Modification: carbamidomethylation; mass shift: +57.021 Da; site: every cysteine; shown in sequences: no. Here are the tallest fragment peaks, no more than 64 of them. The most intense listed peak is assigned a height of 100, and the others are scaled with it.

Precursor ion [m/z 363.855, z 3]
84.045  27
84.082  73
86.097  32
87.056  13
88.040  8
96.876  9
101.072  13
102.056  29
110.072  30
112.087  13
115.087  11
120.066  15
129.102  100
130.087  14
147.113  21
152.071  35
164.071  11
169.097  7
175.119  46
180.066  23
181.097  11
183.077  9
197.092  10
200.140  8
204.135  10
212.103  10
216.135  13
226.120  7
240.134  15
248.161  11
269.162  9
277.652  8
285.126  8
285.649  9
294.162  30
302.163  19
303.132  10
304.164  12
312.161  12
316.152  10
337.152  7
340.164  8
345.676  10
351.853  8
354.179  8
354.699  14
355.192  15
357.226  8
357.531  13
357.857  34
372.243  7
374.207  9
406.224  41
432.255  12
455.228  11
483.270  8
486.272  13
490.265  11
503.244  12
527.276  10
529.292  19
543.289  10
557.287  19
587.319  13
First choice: SKASEPNQKT
Probability correct: 99%
Mods: none; Calculated mass: 1088.5462 Da; Explained intensity: 30%; Observed mass: 1088.543 Da; Stretches of unproven order: S1-K2, A3-S4, N7-Q8
Fragment annotation:
120.066,y1
248.161,y2
490.265,y4
587.319,y5
294.162,y5 2+
216.135,b2
374.207,b4
503.244,b5
102.056,y1-H2O
285.649,y5-NH3 2+
269.162,b3-H2O
357.857,parent-H2O 3+
84.045,immonium E-H2O
84.082,immonium K-NH3
87.056,immonium N
101.072,immonium Q

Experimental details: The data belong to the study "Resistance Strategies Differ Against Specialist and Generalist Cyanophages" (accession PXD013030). Recorded for this sample: organism: Synechococcus; treatment: cyanophage infection. The sample was digested using trypsin. Fragmentation was carried out by HCD, with Q Exactive as the instrument.